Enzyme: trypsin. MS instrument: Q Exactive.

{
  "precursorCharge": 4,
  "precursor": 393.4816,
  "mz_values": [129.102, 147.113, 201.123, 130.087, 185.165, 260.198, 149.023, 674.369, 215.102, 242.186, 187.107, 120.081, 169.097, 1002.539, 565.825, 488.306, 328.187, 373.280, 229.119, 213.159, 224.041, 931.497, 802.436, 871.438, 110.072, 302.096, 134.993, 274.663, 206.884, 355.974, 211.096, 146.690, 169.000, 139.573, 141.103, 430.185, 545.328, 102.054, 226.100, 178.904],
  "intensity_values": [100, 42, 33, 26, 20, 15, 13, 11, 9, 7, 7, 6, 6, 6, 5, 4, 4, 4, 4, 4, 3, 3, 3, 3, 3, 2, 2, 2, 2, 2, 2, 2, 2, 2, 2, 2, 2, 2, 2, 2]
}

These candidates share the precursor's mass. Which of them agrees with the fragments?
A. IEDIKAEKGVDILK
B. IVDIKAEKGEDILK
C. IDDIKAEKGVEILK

Option: B; peptide: IVDIKAEKGEDILK. Number of matched b and y ions: 4 for A, 10 for B and 4 for C.

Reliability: confident
Ion assignments:
y1	147.113
y2	260.198
y3	373.280
y4	488.306
y6	674.369
y8	931.497
y9	1002.539
y10(2+)	565.825
b2	213.159
b3	328.187
y1-18	129.102
y1-17	130.087
y2-18	242.186
a2	185.165
internal GED	302.096
imm. E	102.054